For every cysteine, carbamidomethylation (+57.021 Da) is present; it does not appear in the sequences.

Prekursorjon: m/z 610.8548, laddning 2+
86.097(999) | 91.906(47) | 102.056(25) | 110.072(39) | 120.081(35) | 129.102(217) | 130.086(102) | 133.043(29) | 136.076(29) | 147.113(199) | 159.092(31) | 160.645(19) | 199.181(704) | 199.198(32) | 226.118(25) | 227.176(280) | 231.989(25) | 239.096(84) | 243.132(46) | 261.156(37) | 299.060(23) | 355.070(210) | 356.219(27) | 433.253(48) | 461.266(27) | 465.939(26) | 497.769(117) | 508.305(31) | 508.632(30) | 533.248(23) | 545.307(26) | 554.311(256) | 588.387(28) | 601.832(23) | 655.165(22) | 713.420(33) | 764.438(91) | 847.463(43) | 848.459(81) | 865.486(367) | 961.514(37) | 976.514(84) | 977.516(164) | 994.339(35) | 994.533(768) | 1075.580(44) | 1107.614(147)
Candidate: ILETFRLSNK
Posterior probability: 99%
Also possible: none found
Theoretical neutral mass: 1219.6925 Da
Explained intensity: 83%
Source protein: Ubiquitin carboxyl-terminal hydrolase 42 (USP42, Q9H9J4)
Position in protein: 716-725
Fragment assignments:
86.097(999) [L/I immonium] | 91.906(47) [?] | 102.056(25) [E immonium] | 110.072(39) [?] | 120.081(35) [F immonium] | 129.102(217) [y1-H2O] | 130.086(102) [y1-NH3] | 133.043(29) [?] | 136.076(29) [?] | 147.113(199) [y1] | 159.092(31) [?] | 160.645(19) [?] | 199.181(704) [a2] | 199.198(32) [?] | 226.118(25) [?] | 227.176(280) [b2] | 231.989(25) [?] | 239.096(84) [?] | 243.132(46) [internal-LE] | 261.156(37) [y2] | 299.060(23) [?] | 355.070(210) [?] | 356.219(27) [b3] | 433.253(48) [y7++] | 461.266(27) [?] | 465.939(26) [?] | 497.769(117) [y8++] | 508.305(31) [?] | 508.632(30) [?] | 533.248(23) [?] | 545.307(26) [y9-H2O++] | 554.311(256) [y9++] | 588.387(28) [?] | 601.832(23) [?] | 655.165(22) [?] | 713.420(33) [?] | 764.438(91) [y6] | 847.463(43) [?] | 848.459(81) [y7-NH3] | 865.486(367) [y7] | 961.514(37) [?] | 976.514(84) [y8-H2O] | 977.516(164) [y8-NH3] | 994.339(35) [?] | 994.533(768) [y8] | 1075.580(44) [?] | 1107.614(147) [y9]

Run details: Derived from Homo sapiens. Conditions of this sample: strain: U2OS; extract: His10-SUMO-2 conjugate purification (denaturing). Protein cleavage by trypsin. Fragmented using HCD.